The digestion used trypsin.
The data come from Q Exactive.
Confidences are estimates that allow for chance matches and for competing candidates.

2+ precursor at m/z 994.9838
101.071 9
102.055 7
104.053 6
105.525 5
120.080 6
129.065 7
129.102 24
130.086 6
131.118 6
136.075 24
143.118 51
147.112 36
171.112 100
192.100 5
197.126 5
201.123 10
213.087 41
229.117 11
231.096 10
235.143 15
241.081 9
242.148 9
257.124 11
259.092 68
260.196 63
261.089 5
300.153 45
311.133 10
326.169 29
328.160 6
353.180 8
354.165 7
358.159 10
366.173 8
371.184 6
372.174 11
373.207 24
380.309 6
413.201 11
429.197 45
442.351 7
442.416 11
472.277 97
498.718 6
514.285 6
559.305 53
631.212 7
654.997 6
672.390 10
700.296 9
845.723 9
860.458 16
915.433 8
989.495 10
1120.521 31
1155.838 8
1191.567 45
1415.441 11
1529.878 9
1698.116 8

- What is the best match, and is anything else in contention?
  * AVEEIQQAMEGMLSPDIK - 99%

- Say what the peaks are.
  171.11 -> b2 | 472.28 -> y4 | 259.09 -> internal-EE | 260.20 -> y2 | 559.31 -> y5 | 143.12 -> a2 | 429.20 -> b4 | 1191.57 -> y11 | 300.15 -> b3 | 213.09 -> internal-PD | 147.11 -> y1 | 1120.52 -> y10 | 326.17 -> internal-PDI | 129.10 -> y1-H2O | 860.46 -> y8 | 229.12 -> internal-VE | 257.12 -> internal-QQ | 413.20 -> internal-LSPD | 372.17 -> internal-EEI | 672.39 -> y6 | 989.50 -> y9 | 231.10 -> internal-EE-CO | 201.12 -> internal-LS | 358.16 -> internal-VEE | 101.07 -> immonium Q | 242.15 -> internal-IQ | 241.08 -> internal-EE-H2O | 354.17 -> internal-EEI-H2O | 102.06 -> immonium E | 328.16 -> internal-QQA | 130.09 -> y1-NH3 | 104.05 -> immonium M | 261.09 -> internal-ME

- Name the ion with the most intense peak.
  The annotation at m/z 171.112 is b2, which stands for the first 2 residues (AV), charge 1+.

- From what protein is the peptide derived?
  Translation initiation factor IF-2 (infB, A0AA87TFZ0, Treponema medium), residues 768 to 785.

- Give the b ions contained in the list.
  b2, b3 and b4.

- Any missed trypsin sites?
  None were missed.